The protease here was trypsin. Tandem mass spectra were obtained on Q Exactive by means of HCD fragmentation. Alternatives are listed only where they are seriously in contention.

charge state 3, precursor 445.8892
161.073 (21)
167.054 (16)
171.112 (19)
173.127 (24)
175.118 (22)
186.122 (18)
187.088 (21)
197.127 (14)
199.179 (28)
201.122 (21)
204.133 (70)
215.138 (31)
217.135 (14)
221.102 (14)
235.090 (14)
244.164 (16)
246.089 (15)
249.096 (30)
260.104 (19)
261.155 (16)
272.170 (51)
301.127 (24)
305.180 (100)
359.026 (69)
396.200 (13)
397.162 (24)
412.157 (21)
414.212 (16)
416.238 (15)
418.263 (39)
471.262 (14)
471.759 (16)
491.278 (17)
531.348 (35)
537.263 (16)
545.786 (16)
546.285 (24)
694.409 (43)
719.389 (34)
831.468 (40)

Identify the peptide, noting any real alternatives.
GGMMQHYLLTGK
Probability correct: 99%

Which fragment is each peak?
204.133 = y2, 305.180 = y3, 418.263 = y4, 531.348 = y5, 694.409 = y6, 831.468 = y7, 416.238 = y7 2+, 545.786 = y9 2+, 246.089 = b3, 186.122 = y2-H2O, 201.122 = y4-NH3 2+, 471.262 = y8-H2O 2+, 397.162 = internal-MQH, 414.212 = internal-HYL